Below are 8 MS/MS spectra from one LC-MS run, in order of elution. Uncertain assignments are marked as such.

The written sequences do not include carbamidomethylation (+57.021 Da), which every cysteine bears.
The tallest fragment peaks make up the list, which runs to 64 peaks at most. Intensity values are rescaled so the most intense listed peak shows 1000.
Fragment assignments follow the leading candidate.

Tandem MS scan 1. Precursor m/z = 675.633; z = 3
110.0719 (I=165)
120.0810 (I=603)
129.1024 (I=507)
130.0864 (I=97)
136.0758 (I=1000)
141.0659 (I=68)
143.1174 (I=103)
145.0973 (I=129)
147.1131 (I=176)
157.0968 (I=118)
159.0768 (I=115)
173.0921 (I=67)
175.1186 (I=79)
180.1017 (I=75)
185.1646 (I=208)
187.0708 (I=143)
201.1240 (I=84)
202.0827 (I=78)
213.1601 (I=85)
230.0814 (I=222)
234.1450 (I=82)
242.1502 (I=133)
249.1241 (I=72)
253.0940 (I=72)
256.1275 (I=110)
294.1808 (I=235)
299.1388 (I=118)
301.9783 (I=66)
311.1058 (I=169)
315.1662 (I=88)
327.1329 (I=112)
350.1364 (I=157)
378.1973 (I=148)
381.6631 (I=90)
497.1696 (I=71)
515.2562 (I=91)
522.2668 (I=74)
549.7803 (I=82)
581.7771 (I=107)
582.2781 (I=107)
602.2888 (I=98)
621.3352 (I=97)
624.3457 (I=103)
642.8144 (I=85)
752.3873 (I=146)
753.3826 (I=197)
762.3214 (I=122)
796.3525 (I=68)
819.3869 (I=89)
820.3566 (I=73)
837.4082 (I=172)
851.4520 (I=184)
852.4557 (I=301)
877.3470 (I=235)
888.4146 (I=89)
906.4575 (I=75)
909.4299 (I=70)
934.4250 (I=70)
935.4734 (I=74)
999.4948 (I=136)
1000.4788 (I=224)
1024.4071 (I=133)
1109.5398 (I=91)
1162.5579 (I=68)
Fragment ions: y1 147.1131; y2 234.1450; y4 378.1973; y5 515.2562; y6 602.2888; y7 762.3214; y7 2+ 381.6631; y8 877.3470; y9 1024.4071; b2 157.0968; b5 522.2668; b6 621.3352; b8 837.4082; b9 1000.4788; y1-NH3 130.0864; y5-H2O 2+ 249.1241; a2 129.1024; internal VL-CO 185.1646; internal VL 213.1601; internal DH 253.0940; imm. H 110.0719; imm. F 120.0810; imm. Y 136.0758
Ranking: {"GVLDHVSEYFDCSHGSSK via the M+1 peak": "99%"}
Explained intensity: 50%
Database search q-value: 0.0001

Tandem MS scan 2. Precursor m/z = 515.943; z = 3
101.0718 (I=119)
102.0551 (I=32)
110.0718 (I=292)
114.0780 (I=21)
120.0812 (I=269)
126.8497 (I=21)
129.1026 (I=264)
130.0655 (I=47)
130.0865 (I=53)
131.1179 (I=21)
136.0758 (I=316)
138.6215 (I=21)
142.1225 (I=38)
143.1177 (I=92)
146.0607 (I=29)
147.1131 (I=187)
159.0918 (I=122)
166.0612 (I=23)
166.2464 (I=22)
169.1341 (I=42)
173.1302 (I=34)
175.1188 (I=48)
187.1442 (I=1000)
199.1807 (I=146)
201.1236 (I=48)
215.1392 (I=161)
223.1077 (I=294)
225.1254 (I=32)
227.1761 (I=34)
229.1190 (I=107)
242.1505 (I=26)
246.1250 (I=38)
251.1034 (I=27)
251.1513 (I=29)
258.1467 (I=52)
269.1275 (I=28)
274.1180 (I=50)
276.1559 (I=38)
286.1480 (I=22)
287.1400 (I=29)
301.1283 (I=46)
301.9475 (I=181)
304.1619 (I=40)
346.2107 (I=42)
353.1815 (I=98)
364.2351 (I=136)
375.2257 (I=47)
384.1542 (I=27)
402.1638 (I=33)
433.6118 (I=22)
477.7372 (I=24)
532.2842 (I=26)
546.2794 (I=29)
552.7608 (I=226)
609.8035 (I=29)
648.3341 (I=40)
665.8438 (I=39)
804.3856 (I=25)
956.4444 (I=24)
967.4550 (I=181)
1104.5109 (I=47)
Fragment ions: y1 147.1131; y2 276.1559; y3 375.2257; y6 804.3856; y7 967.4550; y8 1104.5109; y8 2+ 552.7608; y10 2+ 665.8438; b2 215.1392; y1-H2O 129.1026; y1-NH3 130.0865; y2-H2O 258.1467; a2 187.1442; internal LL-CO 199.1807; internal VE-CO 201.1236; internal LL 227.1761; internal VE 229.1190; internal IH 251.1513; internal HY 301.1283; internal LIH 364.2351; imm. Q 101.0718; imm. E 102.0551; imm. H 110.0718; imm. Y 136.0758; imm. W 159.0918
Ranking: {"TLLIHYQWDVEK via the M+1 peak": "99%"}
Explained intensity: 66%
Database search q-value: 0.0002

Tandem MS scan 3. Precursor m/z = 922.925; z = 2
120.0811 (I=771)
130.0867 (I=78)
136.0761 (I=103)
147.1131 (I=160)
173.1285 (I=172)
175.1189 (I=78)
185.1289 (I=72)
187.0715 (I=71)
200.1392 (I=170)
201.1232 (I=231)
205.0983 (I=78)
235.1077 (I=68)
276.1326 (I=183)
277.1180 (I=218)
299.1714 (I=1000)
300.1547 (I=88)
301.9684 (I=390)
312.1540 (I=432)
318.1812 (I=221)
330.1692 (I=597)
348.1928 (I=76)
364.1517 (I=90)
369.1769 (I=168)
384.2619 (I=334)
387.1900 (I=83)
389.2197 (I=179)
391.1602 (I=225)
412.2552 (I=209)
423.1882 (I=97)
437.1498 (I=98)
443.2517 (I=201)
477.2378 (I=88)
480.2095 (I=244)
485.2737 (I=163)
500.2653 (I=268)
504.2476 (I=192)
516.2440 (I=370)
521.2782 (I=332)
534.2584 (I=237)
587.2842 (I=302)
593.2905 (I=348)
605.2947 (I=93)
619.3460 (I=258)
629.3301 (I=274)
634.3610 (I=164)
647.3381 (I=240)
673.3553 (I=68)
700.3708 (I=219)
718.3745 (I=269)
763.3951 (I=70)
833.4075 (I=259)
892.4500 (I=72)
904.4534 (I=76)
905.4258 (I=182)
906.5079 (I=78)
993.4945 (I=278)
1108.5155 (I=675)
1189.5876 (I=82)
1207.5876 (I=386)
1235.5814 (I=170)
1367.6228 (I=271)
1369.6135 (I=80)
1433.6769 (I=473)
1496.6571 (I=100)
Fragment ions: y1 147.1131; y4 521.2782; y5 634.3610; y6 763.3951; y7 892.4500; y8 993.4945; y9 1108.5155; y10 1207.5876; y11 1367.6228; y12 1496.6571; b2 201.1232; b3 348.1928; b4 477.2378; y1-NH3 130.0867; y4-NH3 504.2476; y10-H2O 1189.5876; a2 173.1285; internal SFE 364.1517; internal FEC 437.1498; imm. F 120.0811
Ranking: {"LSFECVDTEEICTIK via the M+1 peak": "99%"}
Explained intensity: 31%
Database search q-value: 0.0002

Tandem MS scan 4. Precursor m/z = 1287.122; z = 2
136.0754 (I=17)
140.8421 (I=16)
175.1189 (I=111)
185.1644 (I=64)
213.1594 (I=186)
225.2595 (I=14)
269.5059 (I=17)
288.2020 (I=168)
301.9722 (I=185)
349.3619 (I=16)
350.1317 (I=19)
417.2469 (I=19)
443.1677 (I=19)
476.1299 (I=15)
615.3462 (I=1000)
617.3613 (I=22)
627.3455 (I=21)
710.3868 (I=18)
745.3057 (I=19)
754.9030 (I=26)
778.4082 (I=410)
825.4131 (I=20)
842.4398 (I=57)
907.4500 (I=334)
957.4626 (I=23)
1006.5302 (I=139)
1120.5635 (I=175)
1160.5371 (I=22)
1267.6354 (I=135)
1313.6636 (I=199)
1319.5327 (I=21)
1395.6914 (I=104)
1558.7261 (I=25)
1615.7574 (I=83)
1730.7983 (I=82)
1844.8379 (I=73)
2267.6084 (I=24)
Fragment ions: y1 175.1189; y2 288.2020; y3 417.2469; y5 615.3462; y6 778.4082; y7 907.4500; y9 1120.5635; y10 1267.6354; y11 1395.6914; y13 1615.7574; y14 1730.7983; y15 1844.8379; b2 213.1594; b7 627.3455; b9 842.4398; b10 957.4626; b8-H2O 710.3868; b9-NH3 825.4131; a2 185.1644; imm. Y 136.0754
Ranking: {"VLVGGSNTNN(+0.98)GYQFNVEYPTELR via the M+1 peak": "90%"}
Explained intensity: 80%

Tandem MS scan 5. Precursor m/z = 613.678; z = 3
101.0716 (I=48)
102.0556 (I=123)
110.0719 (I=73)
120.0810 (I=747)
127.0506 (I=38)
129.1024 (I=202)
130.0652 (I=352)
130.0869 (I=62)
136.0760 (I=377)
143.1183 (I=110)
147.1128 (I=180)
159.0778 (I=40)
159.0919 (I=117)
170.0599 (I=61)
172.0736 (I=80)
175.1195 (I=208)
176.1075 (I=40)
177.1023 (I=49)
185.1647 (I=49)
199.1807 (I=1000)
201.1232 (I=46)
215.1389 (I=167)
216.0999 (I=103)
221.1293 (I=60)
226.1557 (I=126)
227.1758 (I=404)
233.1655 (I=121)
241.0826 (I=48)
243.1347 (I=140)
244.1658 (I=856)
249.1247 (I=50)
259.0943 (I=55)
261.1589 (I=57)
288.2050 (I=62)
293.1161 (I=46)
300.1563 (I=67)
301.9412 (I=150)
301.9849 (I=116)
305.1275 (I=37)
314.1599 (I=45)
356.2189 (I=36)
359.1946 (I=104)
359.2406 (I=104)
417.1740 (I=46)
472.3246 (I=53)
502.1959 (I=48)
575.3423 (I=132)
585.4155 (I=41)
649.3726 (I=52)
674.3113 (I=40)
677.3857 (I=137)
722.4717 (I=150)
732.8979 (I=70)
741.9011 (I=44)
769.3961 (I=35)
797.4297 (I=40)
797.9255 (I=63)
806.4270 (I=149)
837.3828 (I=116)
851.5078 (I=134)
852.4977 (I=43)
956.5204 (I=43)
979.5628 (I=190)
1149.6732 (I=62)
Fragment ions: y1 175.1195; y2 288.2050; y3 359.2406; y4 472.3246; y5 585.4155; y6 722.4717; y7 851.5078; y8 979.5628; y10 1149.6732; y10 2+ 575.3423; y12 2+ 677.3857; y13 2+ 741.9011; y14 2+ 806.4270; b2 227.1758; b3 356.2189; y13-H2O 2+ 732.8979; y14-H2O 2+ 797.4297; y14-NH3 2+ 797.9255; a2 199.1807; internal LE-CO 215.1389; internal EE-H2O 241.0826; internal LE 243.1347; internal EE 259.0943; imm. Q 101.0716; imm. E 102.0556; imm. H 110.0719; imm. F 120.0810
Ranking: {"LLEEGFGLQEHLLALR via the M+1 peak": "99%"}
Explained intensity: 52%
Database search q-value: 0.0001

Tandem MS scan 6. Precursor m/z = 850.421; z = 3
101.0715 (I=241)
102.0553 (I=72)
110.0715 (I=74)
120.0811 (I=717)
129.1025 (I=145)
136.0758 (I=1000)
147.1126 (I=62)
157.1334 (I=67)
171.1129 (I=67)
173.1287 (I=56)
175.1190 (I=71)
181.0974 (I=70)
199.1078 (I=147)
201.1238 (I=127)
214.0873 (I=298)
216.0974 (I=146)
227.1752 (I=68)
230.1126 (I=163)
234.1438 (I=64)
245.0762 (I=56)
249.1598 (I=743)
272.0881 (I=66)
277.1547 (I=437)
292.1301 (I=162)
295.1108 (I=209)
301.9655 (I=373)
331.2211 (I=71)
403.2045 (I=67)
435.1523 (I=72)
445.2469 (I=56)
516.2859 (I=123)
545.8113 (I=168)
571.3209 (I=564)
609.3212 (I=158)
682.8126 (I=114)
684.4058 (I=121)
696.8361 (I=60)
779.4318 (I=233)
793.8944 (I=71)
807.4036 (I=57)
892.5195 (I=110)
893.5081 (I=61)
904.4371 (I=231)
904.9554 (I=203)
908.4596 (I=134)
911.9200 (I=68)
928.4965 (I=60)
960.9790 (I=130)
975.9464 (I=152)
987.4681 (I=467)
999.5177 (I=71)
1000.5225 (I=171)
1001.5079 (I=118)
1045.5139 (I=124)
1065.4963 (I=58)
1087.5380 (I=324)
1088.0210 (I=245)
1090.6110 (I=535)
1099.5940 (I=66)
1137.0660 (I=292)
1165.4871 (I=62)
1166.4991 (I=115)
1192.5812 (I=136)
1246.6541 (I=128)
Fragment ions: y1 147.1126; y2 234.1438; y5 609.3212; y7 779.4318; y8 892.5195; y10 1090.6110; y10 2+ 545.8113; b2 295.1108; b9 1165.4871; y1-H2O 129.1025; imm. Q 101.0715; imm. F 120.0811; imm. Y 136.0758; b9 isotope 1166.4991
Ranking: {"FM(+15.99)YDKFDTTYQPTIGIDFLSK via the M+3 peak": "75%", "FM(+15.99)YDKFDTTYQ(+0.98)PTIGIDFLSK via the M+2 peak": "10%"}
A deamidated peptide is hard to tell from a heavier isotope of the unmodified one.

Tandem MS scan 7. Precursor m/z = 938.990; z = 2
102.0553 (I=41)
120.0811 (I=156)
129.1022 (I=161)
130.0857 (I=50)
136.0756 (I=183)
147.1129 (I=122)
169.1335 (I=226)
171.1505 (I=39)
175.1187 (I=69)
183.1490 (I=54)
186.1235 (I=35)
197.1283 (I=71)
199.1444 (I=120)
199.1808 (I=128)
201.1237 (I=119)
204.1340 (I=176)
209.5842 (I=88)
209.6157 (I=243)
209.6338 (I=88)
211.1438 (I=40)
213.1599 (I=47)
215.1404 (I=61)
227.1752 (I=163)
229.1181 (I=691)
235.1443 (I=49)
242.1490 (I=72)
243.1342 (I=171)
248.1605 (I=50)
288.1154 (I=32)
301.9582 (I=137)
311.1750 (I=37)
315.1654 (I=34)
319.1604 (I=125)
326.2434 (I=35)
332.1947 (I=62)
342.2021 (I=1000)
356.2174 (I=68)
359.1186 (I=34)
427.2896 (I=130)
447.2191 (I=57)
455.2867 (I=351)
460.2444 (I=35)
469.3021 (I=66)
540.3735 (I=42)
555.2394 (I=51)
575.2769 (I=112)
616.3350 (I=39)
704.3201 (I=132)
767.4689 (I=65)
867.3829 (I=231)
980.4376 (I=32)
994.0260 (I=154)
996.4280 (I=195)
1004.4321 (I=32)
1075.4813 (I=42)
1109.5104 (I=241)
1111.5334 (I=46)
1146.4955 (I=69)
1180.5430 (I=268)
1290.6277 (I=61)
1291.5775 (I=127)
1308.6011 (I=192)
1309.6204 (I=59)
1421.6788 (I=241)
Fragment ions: y1 147.1129; y2 204.1340; y3 332.1947; y4 447.2191; y5 575.2769; y6 704.3201; y7 867.3829; y8 996.4280; y9 1109.5104; y10 1180.5430; y11 1308.6011; y12 1421.6788; b2 229.1181; b3 342.2021; b4 455.2867; b7 767.4689; y1-H2O 129.1022; y1-NH3 130.0857; y2-H2O 186.1235; y3-NH3 315.1654; y11-NH3 1291.5775; a2 201.1237; a4 427.2896; internal LI-CO 199.1808; internal EL-CO 215.1404; internal LI 227.1752; internal LQ 242.1490; internal EL 243.1342; internal ELI 356.2174; internal ELIL 469.3021; imm. E 102.0553; imm. Y 136.0756
Ranking: {"VELILQALEYEQDQGK via the M+1 peak": "99%"}
Explained intensity: 71%
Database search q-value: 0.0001

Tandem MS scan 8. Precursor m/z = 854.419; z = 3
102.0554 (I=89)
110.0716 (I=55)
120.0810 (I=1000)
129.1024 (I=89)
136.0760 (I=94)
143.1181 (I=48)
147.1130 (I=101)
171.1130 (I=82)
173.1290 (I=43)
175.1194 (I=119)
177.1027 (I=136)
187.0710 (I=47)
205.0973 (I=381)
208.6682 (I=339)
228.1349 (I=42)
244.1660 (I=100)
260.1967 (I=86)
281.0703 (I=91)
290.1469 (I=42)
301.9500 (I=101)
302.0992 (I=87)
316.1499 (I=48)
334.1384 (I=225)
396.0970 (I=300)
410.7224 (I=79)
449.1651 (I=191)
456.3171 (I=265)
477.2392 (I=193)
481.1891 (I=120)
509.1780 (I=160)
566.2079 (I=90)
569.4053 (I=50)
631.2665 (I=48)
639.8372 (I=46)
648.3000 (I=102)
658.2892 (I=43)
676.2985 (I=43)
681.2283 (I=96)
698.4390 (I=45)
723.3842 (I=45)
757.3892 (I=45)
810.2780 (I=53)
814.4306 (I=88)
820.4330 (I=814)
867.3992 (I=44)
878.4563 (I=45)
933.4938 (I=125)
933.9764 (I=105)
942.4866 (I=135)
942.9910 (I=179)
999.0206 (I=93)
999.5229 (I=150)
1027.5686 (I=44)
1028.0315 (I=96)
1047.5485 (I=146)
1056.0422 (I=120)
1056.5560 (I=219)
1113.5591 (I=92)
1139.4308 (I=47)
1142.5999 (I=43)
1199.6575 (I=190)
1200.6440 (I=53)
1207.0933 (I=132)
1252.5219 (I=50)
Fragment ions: y1 175.1194; y5 477.2392; y7 723.3842; y8 820.4330; y8 2+ 410.7224; y10 1047.5485; y14 2+ 757.3892; y16 2+ 878.4563; y17 2+ 942.4866; y18 2+ 999.0206; y20 2+ 1056.0422; y21 2+ 1113.5591; b2 205.0973; b3 334.1384; b4 449.1651; b7 676.2985; y17-H2O 2+ 933.4938; y17-NH3 2+ 933.9764; b7-H2O 658.2892; a2 177.1027; a7 648.3000; internal GI-CO 143.1181; internal GI 171.1130; internal GE 187.0710; internal NI 228.1349; internal GED 302.0992; imm. E 102.0554; imm. H 110.0716; imm. F 120.0810; y17 2+ isotope 942.9910; y18 2+ isotope 999.5229
Ranking: {"FGEDGGIQELLESHNIPFVGTGSR via the M+2 peak": "90%", "FGEDGGIQ(+0.98)ELLESHNIPFVGTGSR via the M+1 peak": "5%"}
A deamidated peptide is hard to tell from a heavier isotope of the unmodified one.
Explained intensity: 60%
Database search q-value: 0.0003

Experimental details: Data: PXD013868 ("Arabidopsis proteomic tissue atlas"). The sample under study is from Arabidopsis thaliana. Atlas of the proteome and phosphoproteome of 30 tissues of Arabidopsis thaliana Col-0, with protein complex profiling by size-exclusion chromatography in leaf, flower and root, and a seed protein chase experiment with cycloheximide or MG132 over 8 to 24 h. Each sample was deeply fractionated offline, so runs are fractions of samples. Sample details: strain: Columbia-0; genotype: wild type. Proteins were cut into peptides with trypsin. Setup: Q Exactive HF, HCD.